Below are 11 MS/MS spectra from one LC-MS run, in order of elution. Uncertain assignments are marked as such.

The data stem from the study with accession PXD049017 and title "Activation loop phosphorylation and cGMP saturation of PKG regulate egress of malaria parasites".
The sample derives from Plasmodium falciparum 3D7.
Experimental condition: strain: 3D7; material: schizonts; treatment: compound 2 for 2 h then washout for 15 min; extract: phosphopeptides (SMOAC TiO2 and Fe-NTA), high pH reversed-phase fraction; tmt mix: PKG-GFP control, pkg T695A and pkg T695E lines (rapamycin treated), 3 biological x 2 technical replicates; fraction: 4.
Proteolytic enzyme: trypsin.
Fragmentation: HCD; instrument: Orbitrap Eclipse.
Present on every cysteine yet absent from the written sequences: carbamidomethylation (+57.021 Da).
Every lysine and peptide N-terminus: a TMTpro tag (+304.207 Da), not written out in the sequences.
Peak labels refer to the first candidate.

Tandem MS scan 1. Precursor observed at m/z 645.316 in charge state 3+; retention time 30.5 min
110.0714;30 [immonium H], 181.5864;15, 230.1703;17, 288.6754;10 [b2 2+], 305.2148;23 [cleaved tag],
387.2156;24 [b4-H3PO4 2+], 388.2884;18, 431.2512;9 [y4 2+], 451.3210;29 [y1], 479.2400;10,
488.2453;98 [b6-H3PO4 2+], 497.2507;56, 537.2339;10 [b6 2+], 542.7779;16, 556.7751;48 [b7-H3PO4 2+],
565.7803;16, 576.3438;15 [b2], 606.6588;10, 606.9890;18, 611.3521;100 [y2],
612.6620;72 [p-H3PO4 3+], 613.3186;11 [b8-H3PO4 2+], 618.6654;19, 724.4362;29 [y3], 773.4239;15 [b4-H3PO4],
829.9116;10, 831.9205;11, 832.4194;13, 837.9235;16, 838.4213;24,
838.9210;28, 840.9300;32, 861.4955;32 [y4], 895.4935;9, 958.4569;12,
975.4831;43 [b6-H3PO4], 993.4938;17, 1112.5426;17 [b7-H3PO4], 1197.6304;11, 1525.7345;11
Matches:
- RDNT[+79.9663]SDHICK	85%
Share of listed intensity explained: 61%; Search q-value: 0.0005; Precursor neutral mass: 1932.926 Da; Order not shown by the fragments: R1-D2, N3-D6

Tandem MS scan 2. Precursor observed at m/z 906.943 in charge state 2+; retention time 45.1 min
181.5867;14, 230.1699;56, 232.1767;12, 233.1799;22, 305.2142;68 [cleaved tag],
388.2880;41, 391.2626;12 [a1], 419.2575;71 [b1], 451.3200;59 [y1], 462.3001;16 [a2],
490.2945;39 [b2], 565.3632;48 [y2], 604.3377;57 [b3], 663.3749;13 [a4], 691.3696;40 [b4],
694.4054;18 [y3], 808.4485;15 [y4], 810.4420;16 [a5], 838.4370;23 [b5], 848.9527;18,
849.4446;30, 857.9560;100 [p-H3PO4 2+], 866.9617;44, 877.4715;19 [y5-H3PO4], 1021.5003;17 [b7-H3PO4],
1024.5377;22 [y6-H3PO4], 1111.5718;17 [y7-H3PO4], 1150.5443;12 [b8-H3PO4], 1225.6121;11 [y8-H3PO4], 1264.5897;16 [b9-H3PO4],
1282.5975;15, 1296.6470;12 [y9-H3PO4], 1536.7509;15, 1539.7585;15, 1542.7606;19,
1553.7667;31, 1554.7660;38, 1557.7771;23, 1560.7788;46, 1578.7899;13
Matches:
- NANSFS[+79.9663]NENK	99%
Share of listed intensity explained: 61%; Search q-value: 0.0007; Precursor neutral mass: 1811.871 Da; Order not shown by the fragments: none

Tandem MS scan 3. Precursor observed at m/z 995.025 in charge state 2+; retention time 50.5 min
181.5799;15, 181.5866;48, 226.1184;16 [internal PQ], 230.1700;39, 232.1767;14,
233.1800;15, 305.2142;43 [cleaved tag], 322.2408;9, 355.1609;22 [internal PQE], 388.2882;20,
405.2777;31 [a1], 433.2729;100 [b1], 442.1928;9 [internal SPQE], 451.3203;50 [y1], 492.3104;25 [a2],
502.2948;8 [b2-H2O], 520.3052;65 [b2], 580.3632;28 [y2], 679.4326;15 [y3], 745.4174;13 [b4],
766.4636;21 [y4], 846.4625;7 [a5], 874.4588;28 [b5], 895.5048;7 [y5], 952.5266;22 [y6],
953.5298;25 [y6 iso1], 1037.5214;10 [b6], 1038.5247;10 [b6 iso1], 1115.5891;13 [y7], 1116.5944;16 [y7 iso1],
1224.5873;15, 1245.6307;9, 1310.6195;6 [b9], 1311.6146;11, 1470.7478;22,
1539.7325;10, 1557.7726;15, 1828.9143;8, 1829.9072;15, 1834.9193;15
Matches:
- QSPQEYGESVEK	99%
Share of listed intensity explained: 68%; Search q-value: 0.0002; Precursor neutral mass: 1988.035 Da; Order not shown by the fragments: P3-Q4

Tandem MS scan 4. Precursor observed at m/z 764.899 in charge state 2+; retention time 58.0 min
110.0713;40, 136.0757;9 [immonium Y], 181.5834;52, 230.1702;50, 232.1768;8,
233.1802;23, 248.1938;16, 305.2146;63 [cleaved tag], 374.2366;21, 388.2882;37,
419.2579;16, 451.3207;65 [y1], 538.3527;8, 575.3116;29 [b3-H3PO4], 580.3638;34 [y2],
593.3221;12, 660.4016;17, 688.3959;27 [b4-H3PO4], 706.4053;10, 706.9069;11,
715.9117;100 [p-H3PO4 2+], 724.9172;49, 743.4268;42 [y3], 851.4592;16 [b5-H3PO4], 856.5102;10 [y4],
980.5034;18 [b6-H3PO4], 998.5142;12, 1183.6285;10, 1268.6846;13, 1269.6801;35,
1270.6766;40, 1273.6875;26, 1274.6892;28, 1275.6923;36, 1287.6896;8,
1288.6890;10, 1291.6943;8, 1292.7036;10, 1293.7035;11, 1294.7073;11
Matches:
- S[+79.9663]SNIYEK	90%
- SS[+79.9663]NIYEK	10%
Share of listed intensity explained: 40%; Precursor neutral mass: 1527.783 Da; Order not shown by the fragments: S1-N3

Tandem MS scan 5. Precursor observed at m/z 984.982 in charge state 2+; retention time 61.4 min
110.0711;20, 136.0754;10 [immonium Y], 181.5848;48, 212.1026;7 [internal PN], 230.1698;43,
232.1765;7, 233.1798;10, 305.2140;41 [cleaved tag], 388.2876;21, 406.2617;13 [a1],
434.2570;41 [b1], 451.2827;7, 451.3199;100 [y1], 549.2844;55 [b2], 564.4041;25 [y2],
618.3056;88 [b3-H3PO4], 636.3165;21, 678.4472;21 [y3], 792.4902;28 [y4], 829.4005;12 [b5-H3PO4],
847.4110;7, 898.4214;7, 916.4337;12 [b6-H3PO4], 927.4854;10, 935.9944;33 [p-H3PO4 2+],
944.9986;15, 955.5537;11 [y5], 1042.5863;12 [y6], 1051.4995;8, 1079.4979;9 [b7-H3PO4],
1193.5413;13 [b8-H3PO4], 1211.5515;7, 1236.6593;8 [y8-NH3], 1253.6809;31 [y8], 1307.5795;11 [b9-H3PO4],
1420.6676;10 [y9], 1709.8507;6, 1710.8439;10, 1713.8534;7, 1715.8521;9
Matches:
- EDS[+79.9663]PNSYNNIK	95%
- EDSPNS[+79.9663]YNNIK	5%
Share of listed intensity explained: 69%; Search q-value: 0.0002; Precursor neutral mass: 1967.949 Da; Order not shown by the fragments: P4-N5

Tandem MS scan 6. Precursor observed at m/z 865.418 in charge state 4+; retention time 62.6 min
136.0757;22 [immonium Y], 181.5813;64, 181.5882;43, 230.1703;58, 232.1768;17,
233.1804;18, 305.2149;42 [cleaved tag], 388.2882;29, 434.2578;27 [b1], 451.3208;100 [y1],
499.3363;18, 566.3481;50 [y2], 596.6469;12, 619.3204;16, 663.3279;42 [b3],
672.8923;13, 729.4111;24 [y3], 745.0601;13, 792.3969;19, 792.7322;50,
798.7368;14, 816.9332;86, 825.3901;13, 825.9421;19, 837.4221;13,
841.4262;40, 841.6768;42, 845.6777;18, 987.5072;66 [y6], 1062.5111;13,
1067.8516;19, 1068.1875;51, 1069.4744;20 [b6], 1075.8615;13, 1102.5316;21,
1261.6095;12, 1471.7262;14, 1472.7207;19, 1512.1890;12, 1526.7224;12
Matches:
- ENDQYDEKRS[+79.9663]IQYNGNSYDK	65%
- ENDQYDEKRSIQY[+79.9663]NGNSYDK	15%
Precursor neutral mass: 3457.643 Da

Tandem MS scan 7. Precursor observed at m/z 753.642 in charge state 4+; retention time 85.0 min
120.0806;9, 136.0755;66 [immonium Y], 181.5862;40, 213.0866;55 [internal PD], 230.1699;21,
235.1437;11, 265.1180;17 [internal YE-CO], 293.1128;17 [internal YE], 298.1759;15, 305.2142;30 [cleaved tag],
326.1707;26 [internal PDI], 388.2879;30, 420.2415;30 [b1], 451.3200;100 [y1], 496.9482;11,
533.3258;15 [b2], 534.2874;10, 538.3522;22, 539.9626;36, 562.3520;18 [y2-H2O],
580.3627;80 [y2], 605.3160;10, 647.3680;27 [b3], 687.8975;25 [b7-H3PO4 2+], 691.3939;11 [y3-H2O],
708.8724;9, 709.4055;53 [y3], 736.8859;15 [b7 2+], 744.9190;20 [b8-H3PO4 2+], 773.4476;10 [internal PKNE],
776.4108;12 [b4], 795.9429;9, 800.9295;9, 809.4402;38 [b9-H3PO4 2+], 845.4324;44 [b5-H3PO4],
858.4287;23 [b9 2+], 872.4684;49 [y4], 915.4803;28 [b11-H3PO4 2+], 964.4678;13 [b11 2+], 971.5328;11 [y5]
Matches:
- DLNES[+79.9663]PKNEPDIVYEEK	99%
Share of listed intensity explained: 78%; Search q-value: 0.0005; Precursor neutral mass: 3010.539 Da; Order not shown by the fragments: S5-K7, N8-E9, P10-D11

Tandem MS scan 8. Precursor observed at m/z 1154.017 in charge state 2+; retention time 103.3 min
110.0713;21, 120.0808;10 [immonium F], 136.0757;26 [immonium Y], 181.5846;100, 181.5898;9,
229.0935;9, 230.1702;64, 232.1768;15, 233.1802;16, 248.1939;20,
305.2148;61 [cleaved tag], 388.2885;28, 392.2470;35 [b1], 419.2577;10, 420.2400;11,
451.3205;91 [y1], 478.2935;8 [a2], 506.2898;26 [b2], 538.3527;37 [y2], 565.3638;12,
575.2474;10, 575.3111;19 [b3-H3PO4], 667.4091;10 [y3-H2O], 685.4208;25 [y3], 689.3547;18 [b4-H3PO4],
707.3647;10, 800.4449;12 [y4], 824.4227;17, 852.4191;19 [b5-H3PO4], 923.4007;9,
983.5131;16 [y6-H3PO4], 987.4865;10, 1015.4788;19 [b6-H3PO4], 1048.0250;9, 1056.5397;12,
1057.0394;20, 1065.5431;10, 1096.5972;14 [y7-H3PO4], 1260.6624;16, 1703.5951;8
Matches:
- SNS[+79.9663]NYYIS[+79.9663]NDFSK	99%
Share of listed intensity explained: 50%; Precursor neutral mass: 2306.019 Da; Order not shown by the fragments: S3-N9

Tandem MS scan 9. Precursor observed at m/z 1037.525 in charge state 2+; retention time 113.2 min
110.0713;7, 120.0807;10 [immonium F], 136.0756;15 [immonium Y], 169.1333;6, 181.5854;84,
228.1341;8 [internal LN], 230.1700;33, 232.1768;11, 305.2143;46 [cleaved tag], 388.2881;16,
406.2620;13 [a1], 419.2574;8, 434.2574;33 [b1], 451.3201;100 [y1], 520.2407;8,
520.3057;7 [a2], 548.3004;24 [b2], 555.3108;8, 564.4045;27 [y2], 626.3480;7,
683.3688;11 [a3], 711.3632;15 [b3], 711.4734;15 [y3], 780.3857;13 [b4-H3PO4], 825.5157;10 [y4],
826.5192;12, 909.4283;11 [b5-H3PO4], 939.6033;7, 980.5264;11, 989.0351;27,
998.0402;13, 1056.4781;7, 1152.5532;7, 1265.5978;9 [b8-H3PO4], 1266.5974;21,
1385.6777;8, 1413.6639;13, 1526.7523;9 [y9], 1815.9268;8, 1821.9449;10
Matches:
- ENYS[+79.9663]EELNFIK	99%
Share of listed intensity explained: 53%; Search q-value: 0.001; Precursor neutral mass: 2073.035 Da; Order not shown by the fragments: S4-L7

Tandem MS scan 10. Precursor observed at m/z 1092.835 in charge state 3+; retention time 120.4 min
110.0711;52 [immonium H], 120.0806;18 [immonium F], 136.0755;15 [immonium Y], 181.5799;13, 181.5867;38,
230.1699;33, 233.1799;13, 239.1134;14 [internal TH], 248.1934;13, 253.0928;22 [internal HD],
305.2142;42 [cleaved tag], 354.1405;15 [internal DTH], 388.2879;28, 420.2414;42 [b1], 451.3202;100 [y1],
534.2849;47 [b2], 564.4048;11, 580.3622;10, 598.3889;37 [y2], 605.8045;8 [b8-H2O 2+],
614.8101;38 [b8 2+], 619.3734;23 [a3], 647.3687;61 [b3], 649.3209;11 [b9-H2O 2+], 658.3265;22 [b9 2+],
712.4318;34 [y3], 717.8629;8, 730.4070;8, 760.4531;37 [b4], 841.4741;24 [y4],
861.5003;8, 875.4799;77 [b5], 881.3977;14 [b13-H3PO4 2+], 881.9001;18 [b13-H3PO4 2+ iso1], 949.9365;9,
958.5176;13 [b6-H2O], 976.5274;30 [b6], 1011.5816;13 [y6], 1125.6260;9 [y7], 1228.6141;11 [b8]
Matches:
- DNLLDTHDSFDS[+79.9663]DYENGLENFK	70%
- DNLLDTHDS[+79.9663]FDSDYENGLENFK	30%
Precursor neutral mass: 3275.483 Da

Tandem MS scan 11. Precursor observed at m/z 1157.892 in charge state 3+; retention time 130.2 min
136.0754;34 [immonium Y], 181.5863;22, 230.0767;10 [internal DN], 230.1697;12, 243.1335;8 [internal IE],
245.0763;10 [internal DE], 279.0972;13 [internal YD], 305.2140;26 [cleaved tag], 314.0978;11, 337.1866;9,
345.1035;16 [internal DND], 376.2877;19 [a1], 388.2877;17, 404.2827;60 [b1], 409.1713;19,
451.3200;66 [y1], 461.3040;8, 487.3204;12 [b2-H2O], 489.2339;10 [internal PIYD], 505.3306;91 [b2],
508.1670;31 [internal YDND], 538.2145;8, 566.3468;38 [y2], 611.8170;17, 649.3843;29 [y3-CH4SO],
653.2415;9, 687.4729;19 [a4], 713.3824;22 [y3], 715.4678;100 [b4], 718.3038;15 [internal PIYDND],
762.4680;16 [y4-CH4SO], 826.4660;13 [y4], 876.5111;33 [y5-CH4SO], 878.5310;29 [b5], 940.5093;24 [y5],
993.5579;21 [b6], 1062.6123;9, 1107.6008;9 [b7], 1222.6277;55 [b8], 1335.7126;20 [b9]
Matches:
- VTPIYDNDIIEISDEDES[+79.9663]VNLM[+15.9949]DK	55%
- VTPIYDNDIIEIS[+79.9663]DEDESVNLM[+15.9949]DK	45%
Precursor neutral mass: 3470.654 Da